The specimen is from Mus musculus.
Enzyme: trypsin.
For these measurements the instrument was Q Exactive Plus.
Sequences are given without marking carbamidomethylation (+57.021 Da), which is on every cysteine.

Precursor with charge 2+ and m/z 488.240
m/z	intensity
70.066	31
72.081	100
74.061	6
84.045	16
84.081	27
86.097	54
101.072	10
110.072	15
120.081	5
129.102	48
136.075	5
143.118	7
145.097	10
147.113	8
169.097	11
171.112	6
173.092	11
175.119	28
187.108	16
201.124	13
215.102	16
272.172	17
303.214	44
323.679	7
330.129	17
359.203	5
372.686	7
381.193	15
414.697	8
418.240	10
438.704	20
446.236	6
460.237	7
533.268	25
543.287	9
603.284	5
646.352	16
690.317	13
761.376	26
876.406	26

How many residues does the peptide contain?
8 residues in total.

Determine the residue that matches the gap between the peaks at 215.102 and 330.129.
The observed gap, 115.027, agrees with the residue mass of aspartate (D), 115.027.

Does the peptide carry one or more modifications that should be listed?
Negative.

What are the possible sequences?
  VDDIDDKR, probability 0.99

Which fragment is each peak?
72.08 -> immonium V, 86.10 -> immonium L/I, 303.21 -> y2, 175.12 -> y1, 84.08 -> immonium K-NH3, 761.38 -> y6, 876.41 -> y7, 533.27 -> y4, 438.70 -> y7(2+), 330.13 -> b3, 187.11 -> a2, 215.10 -> b2, 646.35 -> y5, 381.19 -> y6(2+), 418.24 -> y3, 323.68 -> y5(2+)